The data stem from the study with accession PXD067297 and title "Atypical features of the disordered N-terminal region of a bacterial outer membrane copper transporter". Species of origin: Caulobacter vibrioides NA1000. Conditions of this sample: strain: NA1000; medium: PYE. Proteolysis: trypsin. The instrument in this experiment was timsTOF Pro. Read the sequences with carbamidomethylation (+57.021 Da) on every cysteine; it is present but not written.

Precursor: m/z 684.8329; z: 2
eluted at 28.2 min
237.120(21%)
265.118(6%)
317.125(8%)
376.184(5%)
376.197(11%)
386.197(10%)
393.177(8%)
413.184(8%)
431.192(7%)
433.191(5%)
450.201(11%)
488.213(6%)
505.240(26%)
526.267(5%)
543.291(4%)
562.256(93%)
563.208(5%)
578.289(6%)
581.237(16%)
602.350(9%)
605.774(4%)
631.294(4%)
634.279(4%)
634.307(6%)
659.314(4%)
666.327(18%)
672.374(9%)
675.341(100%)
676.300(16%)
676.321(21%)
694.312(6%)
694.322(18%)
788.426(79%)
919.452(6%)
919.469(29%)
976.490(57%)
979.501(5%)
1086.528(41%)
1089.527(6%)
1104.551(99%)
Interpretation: TYQGMIIGENSR
Chance of being right: 99%
PTMs: none | Chemical formula: C57H93N17O20S | Theoretical neutral mass: 1367.6503 Da | Error: +0.7 ppm | Cleavages seen: 9 of 11 | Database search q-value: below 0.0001 | From protein: Large ribosomal subunit assembly factor BipA (bipA, A0A0H3C6J8) | Species: Caulobacter vibrioides
Interpreted peaks: a2 237.120 | b2 265.118 | y3 376.197 | y7-NH3++ 386.197 | b3 393.177 | b4 450.201 | y4-NH3 488.213 | y4 505.240 | y5 562.256 | b5 581.237 | y11++ 634.307 | a6 666.327 | y6 675.341 | prec-NH3++ 676.321 | b6 694.322 | y7 788.426 | y8 919.469 | y9 976.490 | y10-H2O 1086.528 | y10 1104.551